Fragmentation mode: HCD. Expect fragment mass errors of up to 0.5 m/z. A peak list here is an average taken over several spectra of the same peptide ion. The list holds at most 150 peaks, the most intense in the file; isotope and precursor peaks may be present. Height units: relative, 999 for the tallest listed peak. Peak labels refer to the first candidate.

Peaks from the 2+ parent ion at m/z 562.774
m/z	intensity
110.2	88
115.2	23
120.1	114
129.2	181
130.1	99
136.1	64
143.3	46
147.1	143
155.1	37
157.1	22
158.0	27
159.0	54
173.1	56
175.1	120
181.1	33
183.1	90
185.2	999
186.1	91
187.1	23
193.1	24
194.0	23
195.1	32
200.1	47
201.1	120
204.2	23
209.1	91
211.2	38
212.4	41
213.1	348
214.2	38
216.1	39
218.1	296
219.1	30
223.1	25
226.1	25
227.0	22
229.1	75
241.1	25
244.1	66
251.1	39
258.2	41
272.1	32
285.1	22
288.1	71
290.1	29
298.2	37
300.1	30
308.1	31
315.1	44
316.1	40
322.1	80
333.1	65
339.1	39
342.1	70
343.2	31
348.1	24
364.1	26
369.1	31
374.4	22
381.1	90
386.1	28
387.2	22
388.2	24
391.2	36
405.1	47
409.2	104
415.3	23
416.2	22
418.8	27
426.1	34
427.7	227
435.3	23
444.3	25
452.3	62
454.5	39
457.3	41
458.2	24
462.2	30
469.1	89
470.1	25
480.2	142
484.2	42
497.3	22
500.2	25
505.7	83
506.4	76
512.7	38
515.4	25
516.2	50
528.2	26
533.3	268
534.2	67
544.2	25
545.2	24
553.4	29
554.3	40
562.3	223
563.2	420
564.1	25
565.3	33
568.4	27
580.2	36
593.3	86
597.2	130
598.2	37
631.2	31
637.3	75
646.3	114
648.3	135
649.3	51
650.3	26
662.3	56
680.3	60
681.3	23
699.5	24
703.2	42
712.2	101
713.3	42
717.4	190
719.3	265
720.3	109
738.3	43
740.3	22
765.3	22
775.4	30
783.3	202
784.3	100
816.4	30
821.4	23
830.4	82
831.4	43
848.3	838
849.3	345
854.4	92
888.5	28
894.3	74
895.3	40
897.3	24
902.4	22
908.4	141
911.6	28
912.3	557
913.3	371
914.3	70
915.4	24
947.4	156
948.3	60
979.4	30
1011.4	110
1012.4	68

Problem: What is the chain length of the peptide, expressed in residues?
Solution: 9 residues.

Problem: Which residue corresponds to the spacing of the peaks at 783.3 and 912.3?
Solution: Gap of 129.0 observed, consistent with residue mass 129.0 for glutamate (E).

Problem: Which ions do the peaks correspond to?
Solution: 175.1 = y1; 322.1 = y2; 469.1 = y3; 597.2 = y4; 712.2 = y5; 783.3 = y6; 912.3 = y7; 1011.4 = y8; 213.1 = b2; 342.1 = b3; 528.2 = b5; 157.1 = y1-H2O; 580.2 = y4-NH3; 765.3 = y6-H2O; 894.3 = y7-H2O; 195.1 = b2-H2O; 185.2 = a2; 120.1 = imm. F; 470.1 = y3 isotope; 598.2 = y4 isotope; 713.3 = y5 isotope; 784.3 = y6 isotope; 913.3 = y7 isotope; 1012.4 = y8 isotope

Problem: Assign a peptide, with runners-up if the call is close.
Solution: IVEADQFM(ox)R
Estimated confidence: very high

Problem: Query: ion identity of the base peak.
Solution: m/z 185.2: a2, the first 2 residues (IV), charge 1+, minus CO.